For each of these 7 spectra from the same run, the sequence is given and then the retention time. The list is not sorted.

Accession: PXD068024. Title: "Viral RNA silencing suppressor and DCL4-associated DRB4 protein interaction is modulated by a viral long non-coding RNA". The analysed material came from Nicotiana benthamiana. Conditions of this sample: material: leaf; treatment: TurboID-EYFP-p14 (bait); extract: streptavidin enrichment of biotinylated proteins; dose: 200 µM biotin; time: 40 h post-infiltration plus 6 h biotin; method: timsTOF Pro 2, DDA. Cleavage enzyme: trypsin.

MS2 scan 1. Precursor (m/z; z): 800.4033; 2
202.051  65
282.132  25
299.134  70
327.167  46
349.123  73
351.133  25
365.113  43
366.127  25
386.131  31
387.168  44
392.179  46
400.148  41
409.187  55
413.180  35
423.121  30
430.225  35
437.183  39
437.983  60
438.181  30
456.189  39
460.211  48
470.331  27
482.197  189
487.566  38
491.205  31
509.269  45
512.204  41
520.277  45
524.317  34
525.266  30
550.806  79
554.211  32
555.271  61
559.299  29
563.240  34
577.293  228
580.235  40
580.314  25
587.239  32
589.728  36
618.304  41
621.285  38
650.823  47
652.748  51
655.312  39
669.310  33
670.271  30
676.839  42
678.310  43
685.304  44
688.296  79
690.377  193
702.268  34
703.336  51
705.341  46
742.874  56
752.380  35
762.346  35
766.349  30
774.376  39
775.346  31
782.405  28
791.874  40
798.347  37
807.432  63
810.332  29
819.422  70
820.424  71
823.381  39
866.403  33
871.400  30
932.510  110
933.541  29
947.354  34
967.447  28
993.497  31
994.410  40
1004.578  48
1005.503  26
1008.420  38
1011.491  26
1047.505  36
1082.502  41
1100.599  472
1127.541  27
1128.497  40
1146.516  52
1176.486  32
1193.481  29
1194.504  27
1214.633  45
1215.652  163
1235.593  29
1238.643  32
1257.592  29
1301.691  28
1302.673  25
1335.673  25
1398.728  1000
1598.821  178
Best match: SNPSNPAIELGPEFK [firm, 99%]
Peak labels: 520.277 y4, 577.293 y5, 690.377 y6, 819.422 y7, 932.510 y8, 1100.599 y10, 550.806 y10 2+, 1214.633 y11, 1301.691 y12, 1398.728 y13, 299.134 b3, 482.197 b5-H2O, 580.235 b6-NH3, 1005.503 b10-H2O, 413.180 internal NPSN, 820.424 y7 13C
RT (min): 28.5

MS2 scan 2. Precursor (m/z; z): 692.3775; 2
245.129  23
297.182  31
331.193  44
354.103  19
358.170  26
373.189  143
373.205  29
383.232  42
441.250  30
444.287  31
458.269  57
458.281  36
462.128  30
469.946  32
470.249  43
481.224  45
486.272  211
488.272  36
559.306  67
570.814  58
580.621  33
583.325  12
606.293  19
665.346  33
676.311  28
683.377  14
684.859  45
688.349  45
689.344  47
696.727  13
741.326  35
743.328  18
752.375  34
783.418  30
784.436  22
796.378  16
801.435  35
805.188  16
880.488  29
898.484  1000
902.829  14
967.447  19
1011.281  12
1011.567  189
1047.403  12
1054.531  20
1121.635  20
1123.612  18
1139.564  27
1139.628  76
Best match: MIQIPLEDLPSK [firm, 99%]
Peak labels: 331.193 y3, 559.306 y5, 688.349 y6, 801.435 y7, 898.484 y8, 1011.567 y9, 1139.628 y10, 245.129 b2, 373.189 b3, 486.272 b4, 583.325 b5, 783.418 y7-H2O, 458.281 a4, 683.377 precursor-H2O 2+, 665.346 internal PLEDLP
RT (min): 37.7

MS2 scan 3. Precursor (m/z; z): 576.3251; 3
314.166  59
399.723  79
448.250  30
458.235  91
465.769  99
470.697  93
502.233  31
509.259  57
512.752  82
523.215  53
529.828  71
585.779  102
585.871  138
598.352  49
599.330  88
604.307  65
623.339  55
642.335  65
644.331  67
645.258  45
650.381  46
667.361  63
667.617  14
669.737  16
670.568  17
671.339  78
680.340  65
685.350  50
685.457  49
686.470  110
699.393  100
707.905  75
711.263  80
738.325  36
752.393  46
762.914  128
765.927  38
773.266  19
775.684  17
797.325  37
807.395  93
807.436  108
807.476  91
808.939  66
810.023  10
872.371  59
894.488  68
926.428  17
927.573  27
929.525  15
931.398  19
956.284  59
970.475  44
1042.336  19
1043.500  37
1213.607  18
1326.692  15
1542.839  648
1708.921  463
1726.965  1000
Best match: LAENELKDEGAILIAK [firm, 99%]
Peak labels: 685.457 y7, 929.525 y9, 650.381 y12 2+, 1542.839 y14, 807.436 y15 2+, 314.166 b3, 399.723 b7 2+, 585.779 b11 2+, 642.335 b12 2+, 762.914 y14-H2O 2+, 512.752 b9-H2O 2+
RT (min): 26.5

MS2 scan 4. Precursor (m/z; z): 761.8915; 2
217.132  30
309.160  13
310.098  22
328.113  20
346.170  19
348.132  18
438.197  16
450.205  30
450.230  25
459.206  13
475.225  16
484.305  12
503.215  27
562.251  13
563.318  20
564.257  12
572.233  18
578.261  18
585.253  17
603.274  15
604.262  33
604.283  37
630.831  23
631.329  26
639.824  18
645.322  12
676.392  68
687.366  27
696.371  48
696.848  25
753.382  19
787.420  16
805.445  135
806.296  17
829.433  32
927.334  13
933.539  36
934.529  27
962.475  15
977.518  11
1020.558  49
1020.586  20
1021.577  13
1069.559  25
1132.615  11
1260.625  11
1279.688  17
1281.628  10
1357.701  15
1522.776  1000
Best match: MLEESKELISSTR [firm, 99%]
Peak labels: 450.230 y4, 563.318 y5, 676.392 y6, 805.445 y7, 933.539 y8, 1020.558 y9, 639.824 y11 2+, 696.371 y12 2+, 503.215 b4, 346.170 y3-NH3, 787.420 y7-H2O, 1260.625 y11-H2O, 630.831 y11-H2O 2+, 631.329 y11-NH3 2+, 687.366 y12-H2O 2+, 572.233 b5-H2O, 753.382 precursor-NH3 2+, 1522.776 precursor, 459.206 internal LEES
RT (min): 16.4

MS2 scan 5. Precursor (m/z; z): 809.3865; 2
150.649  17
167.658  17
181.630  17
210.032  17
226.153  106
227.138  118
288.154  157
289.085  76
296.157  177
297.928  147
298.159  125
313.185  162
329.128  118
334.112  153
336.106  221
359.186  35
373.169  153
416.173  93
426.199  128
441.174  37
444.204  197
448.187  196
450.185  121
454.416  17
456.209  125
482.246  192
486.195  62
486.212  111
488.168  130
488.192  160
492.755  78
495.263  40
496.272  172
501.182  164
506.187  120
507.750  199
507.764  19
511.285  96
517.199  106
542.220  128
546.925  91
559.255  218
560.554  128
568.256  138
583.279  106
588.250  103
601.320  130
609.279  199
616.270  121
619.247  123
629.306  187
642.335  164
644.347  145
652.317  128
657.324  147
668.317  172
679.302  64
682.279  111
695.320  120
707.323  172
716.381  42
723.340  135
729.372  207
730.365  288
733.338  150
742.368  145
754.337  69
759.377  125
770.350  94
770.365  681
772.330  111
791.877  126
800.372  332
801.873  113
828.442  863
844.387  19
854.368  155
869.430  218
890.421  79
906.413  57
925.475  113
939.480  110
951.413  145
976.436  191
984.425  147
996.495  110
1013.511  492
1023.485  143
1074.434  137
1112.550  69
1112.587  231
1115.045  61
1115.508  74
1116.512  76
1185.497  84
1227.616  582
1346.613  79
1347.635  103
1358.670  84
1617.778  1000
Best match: TASMDVGQVSFHNPK [firm, 99%]
Peak labels: 495.263 y4, 642.335 y5, 729.372 y6, 828.442 y7, 1013.511 y9, 1112.587 y10, 1227.616 y11, 1358.670 y12, 723.340 y13 2+, 506.187 b5, 976.436 b10, 226.153 y2-H2O, 227.138 y2-NH3, 939.480 y8-NH3, 996.495 y9-NH3, 772.330 b8-H2O, 679.302 b13-NH3 2+, 800.372 precursor-H2O 2+, 486.212 internal SFHN
RT (min): 17.0

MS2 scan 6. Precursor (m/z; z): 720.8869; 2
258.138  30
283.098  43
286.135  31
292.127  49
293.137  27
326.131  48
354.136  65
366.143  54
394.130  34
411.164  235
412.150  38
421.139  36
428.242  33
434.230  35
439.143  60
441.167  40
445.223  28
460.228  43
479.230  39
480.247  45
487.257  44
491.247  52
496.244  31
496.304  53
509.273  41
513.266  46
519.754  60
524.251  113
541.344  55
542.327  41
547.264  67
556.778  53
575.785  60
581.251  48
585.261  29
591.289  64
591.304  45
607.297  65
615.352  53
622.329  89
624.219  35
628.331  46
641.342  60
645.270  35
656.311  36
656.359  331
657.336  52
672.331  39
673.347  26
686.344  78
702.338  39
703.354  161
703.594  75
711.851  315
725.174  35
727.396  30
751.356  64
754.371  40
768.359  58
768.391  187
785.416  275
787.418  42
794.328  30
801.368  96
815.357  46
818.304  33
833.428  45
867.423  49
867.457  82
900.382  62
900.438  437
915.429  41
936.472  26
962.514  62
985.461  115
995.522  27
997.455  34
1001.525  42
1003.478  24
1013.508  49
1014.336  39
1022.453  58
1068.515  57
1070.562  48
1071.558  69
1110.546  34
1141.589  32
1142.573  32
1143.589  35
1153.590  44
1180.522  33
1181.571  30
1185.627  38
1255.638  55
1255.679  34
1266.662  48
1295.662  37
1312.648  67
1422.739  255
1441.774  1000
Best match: KGLEIDPNNEALK [firm, 99%]
Peak labels: 785.416 y7, 900.438 y8, 1013.508 y9, 1142.573 y10, 1255.638 y11, 628.331 y11 2+, 428.242 b4, 541.344 b5, 656.359 b6, 867.457 b8, 434.230 b8 2+, 491.247 b9 2+, 1110.546 b10, 1181.571 b11, 591.289 b11 2+, 768.391 y7-NH3, 995.522 y9-H2O, 1295.662 y12-NH3, 547.264 b10-NH3 2+
Further peaks fit a co-eluting peptide: QGNAGIVEYAYQK/2 at m/z 720.86, with 509.273 y4, 672.331 y5, 1003.478 b10, 1141.589 y10, 1312.648 y12
RT (min): 17.3

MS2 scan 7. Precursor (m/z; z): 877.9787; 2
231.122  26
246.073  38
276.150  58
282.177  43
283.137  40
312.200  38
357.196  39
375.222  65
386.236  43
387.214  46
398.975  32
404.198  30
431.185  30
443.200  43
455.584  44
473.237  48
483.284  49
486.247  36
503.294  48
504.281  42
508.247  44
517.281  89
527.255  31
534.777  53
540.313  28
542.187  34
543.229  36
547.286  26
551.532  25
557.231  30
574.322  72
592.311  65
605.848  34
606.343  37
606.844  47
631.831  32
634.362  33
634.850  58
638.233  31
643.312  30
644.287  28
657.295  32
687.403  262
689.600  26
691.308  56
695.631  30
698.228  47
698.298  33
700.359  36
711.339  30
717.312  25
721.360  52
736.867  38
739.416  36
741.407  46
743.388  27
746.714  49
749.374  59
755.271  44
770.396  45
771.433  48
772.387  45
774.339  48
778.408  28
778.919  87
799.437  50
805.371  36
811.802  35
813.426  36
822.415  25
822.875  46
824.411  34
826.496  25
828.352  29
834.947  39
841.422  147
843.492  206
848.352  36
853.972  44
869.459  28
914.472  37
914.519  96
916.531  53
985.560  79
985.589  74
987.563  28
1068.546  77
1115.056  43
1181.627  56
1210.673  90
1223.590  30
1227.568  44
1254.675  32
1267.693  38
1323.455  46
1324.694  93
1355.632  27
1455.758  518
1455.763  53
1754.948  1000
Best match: ISVMGGPQAAGVLAQVEK [firm, 99%]
Peak labels: 276.150 y2, 375.222 y3, 574.322 y5, 687.403 y6, 843.492 y8, 914.519 y9, 985.560 y10, 1210.673 y12, 605.848 y12 2+, 1267.693 y13, 634.362 y13 2+, 1455.763 y15, 770.396 b8, 841.422 b9, 1068.546 b12, 1181.627 b13, 486.247 y4-NH3, 282.177 b3-H2O, 527.255 b6-H2O, 824.411 b9-NH3, 813.426 a9, 869.459 precursor-NH3 2+, 1754.948 precursor, 283.137 internal GPQ
RT (min): 34.7